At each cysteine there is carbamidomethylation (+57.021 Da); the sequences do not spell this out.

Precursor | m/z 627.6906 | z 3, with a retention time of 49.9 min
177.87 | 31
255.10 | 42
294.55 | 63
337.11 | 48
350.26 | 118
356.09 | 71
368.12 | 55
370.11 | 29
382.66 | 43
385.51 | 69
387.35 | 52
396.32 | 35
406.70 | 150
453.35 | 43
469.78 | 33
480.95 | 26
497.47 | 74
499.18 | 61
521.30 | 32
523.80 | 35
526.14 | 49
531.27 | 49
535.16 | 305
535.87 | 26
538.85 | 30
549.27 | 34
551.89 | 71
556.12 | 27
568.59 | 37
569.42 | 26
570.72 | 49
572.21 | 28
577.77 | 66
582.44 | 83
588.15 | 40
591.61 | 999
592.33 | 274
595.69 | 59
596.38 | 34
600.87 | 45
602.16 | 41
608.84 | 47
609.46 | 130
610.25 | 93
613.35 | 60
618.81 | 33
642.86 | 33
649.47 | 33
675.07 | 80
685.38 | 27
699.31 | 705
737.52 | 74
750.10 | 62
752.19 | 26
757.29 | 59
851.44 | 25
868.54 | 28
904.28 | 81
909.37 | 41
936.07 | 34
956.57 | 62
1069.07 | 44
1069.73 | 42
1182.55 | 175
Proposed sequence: EGSAAKDLLALLPAINER 0.90
Mods: none
Elemental formula: C82H141N23O27
Calculated mass: 1880.0367 Da
Share of listed intensity explained: 48%
Backbone bonds with an ion: 5 of 17
Taxon: Trichococcus patagoniensis
Residues whose order the peaks leave open: E1-A10, I15-R18
Ion assignments:
531.27	y4
602.16	y5
699.31	y6
350.26	y6(2+)
406.70	y7(2+)
956.57	b10
1069.73	b11
535.16	b11(2+)
1182.55	b12
591.61	b12(2+)

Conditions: This one is from Trichococcus patagoniensis. The sample: strain: DSM 18806T; material: cells; treatment: growth at 30 °C; extract: French press lysate, in-gel tryptic digest; fraction: gel slice a. The digestion used trypsin. Run on LTQ Orbitrap, fragmented with CID. Fragment m/z values are accurate only to about 0.5.